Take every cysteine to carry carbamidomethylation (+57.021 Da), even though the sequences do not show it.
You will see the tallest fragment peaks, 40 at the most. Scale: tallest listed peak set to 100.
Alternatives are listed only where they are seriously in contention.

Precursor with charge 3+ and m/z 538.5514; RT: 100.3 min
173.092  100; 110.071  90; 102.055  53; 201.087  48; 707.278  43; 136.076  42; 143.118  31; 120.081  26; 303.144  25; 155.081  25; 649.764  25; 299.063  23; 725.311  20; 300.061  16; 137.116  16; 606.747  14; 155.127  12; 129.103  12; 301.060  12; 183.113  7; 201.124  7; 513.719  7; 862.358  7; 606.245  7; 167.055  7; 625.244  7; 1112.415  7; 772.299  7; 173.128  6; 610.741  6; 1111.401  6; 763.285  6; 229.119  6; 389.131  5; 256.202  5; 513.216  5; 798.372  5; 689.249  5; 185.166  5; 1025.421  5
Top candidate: AEDSGEYHCVYHF
Certainty: 99%
PTMs: only the fixed ones; Elemental formula: C71H92N18O24S; Monoisotopic mass: 1612.6253 Da; Protein's organism: Homo sapiens; Order not fixed by the main ion series: A1-E2, G5-E6, C9-Y11, H12-F13
Fragment matches:
  102.055 immonium E
  110.071 immonium H
  120.081 immonium F
  136.076 immonium Y
  173.092 a2
  201.087 b2
  303.144 y2
  389.131 int EDSG
  513.216 y7²⁺
  606.245 y9²⁺
  649.764 y10²⁺
  707.278 y11²⁺
  725.311 y5
  862.358 y6
  1025.421 y7

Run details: Taxonomy: Homo sapiens. Experimental condition: material: breast tumour tissue (FFPE) spiked with super-SILAC mix. Fragment ions were generated by HCD.